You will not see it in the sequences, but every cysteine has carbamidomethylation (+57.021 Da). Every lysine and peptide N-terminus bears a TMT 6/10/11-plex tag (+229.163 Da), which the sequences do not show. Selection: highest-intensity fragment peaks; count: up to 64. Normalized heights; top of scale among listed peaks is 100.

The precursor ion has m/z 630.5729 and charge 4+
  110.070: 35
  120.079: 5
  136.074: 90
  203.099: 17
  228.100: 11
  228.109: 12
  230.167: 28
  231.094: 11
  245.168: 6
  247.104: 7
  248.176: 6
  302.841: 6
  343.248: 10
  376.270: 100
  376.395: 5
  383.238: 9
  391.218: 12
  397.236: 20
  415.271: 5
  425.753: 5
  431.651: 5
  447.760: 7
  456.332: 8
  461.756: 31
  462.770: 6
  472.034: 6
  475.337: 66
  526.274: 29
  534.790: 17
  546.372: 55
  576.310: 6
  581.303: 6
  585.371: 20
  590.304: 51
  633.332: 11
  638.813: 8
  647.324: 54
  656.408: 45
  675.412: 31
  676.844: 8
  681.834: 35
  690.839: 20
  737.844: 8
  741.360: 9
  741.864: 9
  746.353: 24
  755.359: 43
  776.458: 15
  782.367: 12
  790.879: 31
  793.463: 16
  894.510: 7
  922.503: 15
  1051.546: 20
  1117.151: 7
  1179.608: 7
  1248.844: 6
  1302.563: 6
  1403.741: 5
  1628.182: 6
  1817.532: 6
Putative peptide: LLEAHEEQNSEAYTEAVK (0.99)
PTMs: only the fixed ones
Calculated monoisotopic mass: 2518.2957 Da
Matched intensity: 82%
Cleavages seen: 17 of 17
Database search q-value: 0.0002
Protein match: Beta-soluble NSF attachment protein (Napb, P28663)
Position in protein: 247-264
Organism: Mus musculus
Measured neutral mass: 2518.262 Da
Stretches of unproven order: none
Labelled peaks:
376.270  y1
475.337  y2
546.372  y3
675.412  y4
776.458  y5
343.248  b1
456.332  b2
585.371  b3
656.408  b4
793.463  b5
397.236  b5^2
922.503  b6
461.756  b6^2
1051.546  b7
526.274  b7^2
1179.608  b8
590.304  b8^2
647.324  b9^2
690.839  b10^2
755.359  b11^2
790.879  b12^2
581.303  b8-18^2
638.813  b9-17^2
681.834  b10-18^2
746.353  b11-18^2
782.367  b12-17^2
894.510  a6
203.099  internal TE-28
231.094  internal TE
110.070  H immonium
136.074  Y immonium
230.167  whole tag

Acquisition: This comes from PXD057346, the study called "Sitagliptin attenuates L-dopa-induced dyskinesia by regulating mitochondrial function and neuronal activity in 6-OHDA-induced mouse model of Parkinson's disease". The sample analysed here came from Mus musculus. The sample: run type: fraction series; material: striatum; mixed conditions: vehicle + L-dopa and sitagliptin + L-dopa; fraction: fraction 03. Protein cleavage by trypsin. Recorded with HCD fragmentation (instrument: Orbitrap Exploris 240).